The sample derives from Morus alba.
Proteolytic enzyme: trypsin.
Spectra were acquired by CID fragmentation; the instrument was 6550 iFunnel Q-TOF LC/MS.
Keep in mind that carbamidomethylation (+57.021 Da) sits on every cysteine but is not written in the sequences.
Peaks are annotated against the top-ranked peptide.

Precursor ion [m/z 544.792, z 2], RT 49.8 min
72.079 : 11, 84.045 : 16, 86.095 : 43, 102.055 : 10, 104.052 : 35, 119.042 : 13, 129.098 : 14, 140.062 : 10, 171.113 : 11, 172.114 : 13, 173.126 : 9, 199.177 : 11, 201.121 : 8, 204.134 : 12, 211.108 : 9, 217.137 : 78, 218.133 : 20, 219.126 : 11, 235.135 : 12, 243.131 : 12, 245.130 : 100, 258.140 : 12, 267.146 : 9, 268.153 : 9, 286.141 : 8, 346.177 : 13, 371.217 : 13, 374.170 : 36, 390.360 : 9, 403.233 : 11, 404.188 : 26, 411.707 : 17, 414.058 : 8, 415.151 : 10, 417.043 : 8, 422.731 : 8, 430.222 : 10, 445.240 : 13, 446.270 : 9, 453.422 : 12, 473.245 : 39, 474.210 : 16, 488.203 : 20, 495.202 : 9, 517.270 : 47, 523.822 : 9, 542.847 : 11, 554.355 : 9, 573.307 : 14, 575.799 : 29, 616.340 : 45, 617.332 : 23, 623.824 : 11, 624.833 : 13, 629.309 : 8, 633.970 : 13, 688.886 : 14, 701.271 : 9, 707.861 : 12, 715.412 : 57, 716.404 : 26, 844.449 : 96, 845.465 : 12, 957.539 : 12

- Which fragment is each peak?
  404.188 [y3]; 517.270 [y4]; 616.340 [y5]; 715.412 [y6]; 844.449 [y7]; 422.731 [y7^2]; 957.539 [y8]; 245.130 [b2]; 374.170 [b3]; 473.245 [b4]; 217.137 [a2]; 346.177 [a3]; 72.079 [imm V]; 84.045 [imm E-H2O]; 86.095 [imm L/I]; 102.055 [imm E]; 104.052 [imm M]

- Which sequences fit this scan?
  MIEVVLNDR (firm)